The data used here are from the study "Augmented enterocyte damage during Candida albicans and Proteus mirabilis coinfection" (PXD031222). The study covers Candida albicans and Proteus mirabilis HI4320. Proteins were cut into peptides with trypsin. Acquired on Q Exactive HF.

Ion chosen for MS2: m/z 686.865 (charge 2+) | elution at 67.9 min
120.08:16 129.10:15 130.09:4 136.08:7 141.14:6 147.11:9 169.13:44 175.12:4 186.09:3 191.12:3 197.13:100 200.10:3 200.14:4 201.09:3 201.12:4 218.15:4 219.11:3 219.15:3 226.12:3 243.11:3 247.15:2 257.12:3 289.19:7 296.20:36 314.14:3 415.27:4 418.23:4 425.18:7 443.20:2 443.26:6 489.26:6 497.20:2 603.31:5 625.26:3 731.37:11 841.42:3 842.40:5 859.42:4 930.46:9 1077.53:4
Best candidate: (+26.02)-VAVFAQGANAEAAK
Probability: 90%
Alternatives: -
Theoretical neutral mass: 1371.7147 Da; Share of listed intensity explained: 91%; Organism: Proteus mirabilis; Neutral mass: 1371.715 Da
Peak assignments:
120.08 16 immonium F
129.10 15 y1-H2O
130.09 4 y1-NH3
136.08 7 n/a
141.14 6 n/a
147.11 9 y1
169.13 44 a2
175.12 4 n/a
186.09 3 int(QG)
191.12 3 int(FA-CO)
197.13 100 b2
200.10 3 int(AQ)
200.14 4 y2-H2O
201.09 3 int(AE)
201.12 4 y2-NH3
218.15 4 y2
219.11 3 int(FA)
219.15 3 int(VF-CO)
226.12 3 n/a
243.11 3 int(GAN)
247.15 2 int(VF)
257.12 3 int(AQG)
289.19 7 y3
296.20 36 b3
314.14 3 int(GANA)
415.27 4 a4
418.23 4 y4
425.18 7 n/a
443.20 2 n/a
443.26 6 b4
489.26 6 y5
497.20 2 n/a
603.31 5 y6
625.26 3 n/a
731.37 11 y8
841.42 3 y9-H2O
842.40 5 y9-NH3
859.42 4 y9
930.46 9 y10
1077.53 4 y11